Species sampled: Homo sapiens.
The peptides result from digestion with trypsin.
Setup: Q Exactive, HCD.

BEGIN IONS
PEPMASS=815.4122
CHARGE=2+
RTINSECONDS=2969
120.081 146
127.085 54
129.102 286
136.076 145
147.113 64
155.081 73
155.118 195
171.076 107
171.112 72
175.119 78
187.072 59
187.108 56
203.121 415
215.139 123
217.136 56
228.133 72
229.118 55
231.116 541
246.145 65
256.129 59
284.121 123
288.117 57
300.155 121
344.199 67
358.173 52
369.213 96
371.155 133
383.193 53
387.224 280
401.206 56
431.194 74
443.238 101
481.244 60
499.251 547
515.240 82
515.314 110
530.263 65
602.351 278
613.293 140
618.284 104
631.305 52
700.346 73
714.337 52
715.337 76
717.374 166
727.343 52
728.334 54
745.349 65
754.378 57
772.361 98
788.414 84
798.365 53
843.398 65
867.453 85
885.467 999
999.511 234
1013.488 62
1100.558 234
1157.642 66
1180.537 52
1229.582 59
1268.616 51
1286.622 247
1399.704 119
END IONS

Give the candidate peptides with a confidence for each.
1. VMLGETNPADSKPGTI (confidence 99%)

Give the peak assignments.
y(4) 387.224, y(5) 515.314, y(6) 602.351, y(7) 717.374, y(8) 788.414, y(9) 885.467, y(9)^2+ 443.238, y(10) 999.511, y(11) 1100.558, y(12) 1229.582, y(13) 1286.622, y(14) 1399.704, y(14)^2+ 700.346, b(2) 231.116, b(3) 344.199, b(5) 530.263, b(6) 631.305, b(7) 745.349, y(2)-18 215.139, y(4)-18 369.213, y(9)-18 867.453, y(13)-18 1268.616, b(6)-18 613.293, b(7)-18 727.343, b(7)-17 728.334, a(2) 203.121, internal PG-28 127.085, internal PG 155.081, internal LG 171.112, internal GE 187.072, internal PGT 256.129, internal GET 288.117, internal LGE 300.155, internal PADS 371.155, internal MLGE 431.194, internal PADSK 499.251

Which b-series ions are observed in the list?
b2, b3, b5, b6 and b7.

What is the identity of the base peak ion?
m/z 885.467 represents y(9), namely the last 9 residues (PADSKPGTI), charge 1+.

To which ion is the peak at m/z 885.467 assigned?
The ion y(9) accounts for m/z 885.467: the last 9 residues (PADSKPGTI), charge 1+.

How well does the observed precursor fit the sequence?
Calculated m/z: 815.4113; error: +1.1 ppm.